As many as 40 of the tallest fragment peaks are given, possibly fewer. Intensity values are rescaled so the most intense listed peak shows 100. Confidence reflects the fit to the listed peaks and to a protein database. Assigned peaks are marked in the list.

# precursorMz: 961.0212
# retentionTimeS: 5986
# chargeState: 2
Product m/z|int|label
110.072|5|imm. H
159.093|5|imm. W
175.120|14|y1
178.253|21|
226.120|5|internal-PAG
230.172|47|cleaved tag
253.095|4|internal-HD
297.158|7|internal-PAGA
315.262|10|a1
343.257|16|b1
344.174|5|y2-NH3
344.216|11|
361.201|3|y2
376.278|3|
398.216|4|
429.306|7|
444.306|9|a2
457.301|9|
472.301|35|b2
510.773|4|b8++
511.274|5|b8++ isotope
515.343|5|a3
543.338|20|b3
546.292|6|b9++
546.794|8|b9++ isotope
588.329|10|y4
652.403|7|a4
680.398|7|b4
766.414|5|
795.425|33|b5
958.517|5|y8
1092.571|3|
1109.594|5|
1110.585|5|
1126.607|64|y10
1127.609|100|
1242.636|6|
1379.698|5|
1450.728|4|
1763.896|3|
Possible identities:
#1 (tmt)-LEAHDPAGALENLWR (prob. 0.99)
PTMs: a TMT 6/10/11-plex tag on the N-terminus; Molecular formula: C83[13C]4H134N23[15N]O25; Monoisotopic mass: 1920.0057 Da; Explained intensity: 64%; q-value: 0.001; Species: Desulfitobacterium hafniense; Order not fixed by the main ion series: P6-A7, L10-E11, N12-L13

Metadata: The sample was obtained from Desulfitobacterium hafniense DCB-2. The sample: strain: DCB-2; material: cells; extract: OFF-Gel peptide fraction; fraction: 02. Protein cleavage by trypsin. Setup: Orbitrap Fusion Lumos, HCD.